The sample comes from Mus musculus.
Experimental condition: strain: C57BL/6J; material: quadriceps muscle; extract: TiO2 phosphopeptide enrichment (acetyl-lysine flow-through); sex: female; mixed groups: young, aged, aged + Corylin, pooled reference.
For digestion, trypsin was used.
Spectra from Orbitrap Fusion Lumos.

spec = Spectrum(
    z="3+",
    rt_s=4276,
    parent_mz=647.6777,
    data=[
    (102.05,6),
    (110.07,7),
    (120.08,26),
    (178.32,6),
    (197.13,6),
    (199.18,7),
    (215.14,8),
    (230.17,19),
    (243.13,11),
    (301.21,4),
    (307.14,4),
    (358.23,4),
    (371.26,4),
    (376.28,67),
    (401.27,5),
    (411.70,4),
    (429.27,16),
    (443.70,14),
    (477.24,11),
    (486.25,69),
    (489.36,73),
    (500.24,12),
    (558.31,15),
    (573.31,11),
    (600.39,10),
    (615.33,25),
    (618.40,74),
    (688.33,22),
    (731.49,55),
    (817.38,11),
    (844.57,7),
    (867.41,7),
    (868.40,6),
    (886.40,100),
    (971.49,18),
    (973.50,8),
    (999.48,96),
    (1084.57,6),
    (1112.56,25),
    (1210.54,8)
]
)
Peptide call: [+229.1629]-VEDDES[+79.9663]LLLELK[+229.1629] (0.99)
Matched intensity: 68% | Measured neutral mass: 1940.011 Da
Explained peaks:
  102.05 imm E
  215.14 internal-LE-CO
  230.17 intact tag
  243.13 internal-LE
  376.28 y1
  489.36 y2
  573.31 b3
  600.39 y3-H2O
  618.40 y3
  688.33 b4
  731.49 y4
  817.38 b5
  844.57 y5
  886.40 b6-H3PO4
  999.48 b7-H3PO4
  1112.56 b8-H3PO4
  1210.54 b8